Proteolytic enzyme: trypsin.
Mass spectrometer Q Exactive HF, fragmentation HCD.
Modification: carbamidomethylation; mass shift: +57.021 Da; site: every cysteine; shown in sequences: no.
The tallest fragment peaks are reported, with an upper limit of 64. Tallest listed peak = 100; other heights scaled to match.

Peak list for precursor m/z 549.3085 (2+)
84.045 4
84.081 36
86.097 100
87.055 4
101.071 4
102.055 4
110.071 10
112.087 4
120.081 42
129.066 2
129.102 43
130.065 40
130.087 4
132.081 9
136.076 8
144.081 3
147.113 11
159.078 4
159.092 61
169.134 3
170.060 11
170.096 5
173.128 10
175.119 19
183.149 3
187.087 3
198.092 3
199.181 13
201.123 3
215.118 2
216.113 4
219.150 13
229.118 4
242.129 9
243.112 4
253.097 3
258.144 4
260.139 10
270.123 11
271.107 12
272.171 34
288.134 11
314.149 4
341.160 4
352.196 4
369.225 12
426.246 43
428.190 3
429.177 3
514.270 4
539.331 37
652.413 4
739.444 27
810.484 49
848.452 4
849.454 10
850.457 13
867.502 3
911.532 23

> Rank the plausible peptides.
WTASIIGPPR
Conf.: high, 99%

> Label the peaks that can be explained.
{"y1+": 175.119, "y2+": 272.171, "y3+": 369.225, "y4+": 426.246, "y5+": 539.331, "y6+": 652.413, "y7+": 739.444, "y8+": 810.484, "y9+": 911.532, "b2+": 288.134, "y3-NH3+": 352.196, "b2-H2O+": 270.123, "b3-H2O+": 341.160, "b4-H2O+": 428.190, "a2+": 260.139, "int. AS": 159.078, "int. SI-CO": 173.128, "int. SI": 201.123, "immonium L/I": 86.097, "immonium R-NH3": 112.087, "immonium W": 159.092}

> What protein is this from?
Ubiquitin-conjugating enzyme E2 variant 1 (uev-1, O45495), residues 41 to 50.

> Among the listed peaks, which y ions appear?
y1, y2, y3, y4, y5, y6, y7, y8 and y9.

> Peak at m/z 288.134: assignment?
m/z 288.134 is labelled b2+, which refers to the first 2 residues (WT), charge 1+.

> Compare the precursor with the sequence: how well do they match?
A theoretical m/z of 549.3087 puts the error at -0.4 ppm.